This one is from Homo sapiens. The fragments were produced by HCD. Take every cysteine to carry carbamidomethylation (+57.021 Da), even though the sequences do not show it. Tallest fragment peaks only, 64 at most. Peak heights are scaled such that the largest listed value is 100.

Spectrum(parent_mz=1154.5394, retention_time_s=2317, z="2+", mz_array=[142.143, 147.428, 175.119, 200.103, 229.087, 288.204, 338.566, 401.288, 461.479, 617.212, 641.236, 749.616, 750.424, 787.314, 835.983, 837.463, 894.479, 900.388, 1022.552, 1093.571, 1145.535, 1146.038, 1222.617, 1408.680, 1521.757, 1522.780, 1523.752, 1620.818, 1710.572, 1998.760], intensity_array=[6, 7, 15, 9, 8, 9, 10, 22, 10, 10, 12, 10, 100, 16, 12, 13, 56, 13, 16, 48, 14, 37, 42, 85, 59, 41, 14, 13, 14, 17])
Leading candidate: AQEEDDVLGEEAQGSPHDIIR, 0.99
Modifications: none
Chemical formula: C95H150N28O39
Error: +1.2 ppm
Bonds covered: 13 of 20
Protein: Methyltransferase-like protein 22 (METTL22, Q9BUU2)
Protein positions: 150-170
Fragment annotation: {"y1": 175.119, "b2": 200.103, "y2": 288.204, "y3": 401.288, "y6": 750.424, "b7": 787.314, "y7": 837.463, "y8": 894.479, "b8": 900.388, "y9": 1022.552, "y10": 1093.571, "prec-18(2+)": 1145.535, "prec-17(2+)": 1146.038, "y11": 1222.617, "y13": 1408.680, "y14": 1521.757, "y15": 1620.818}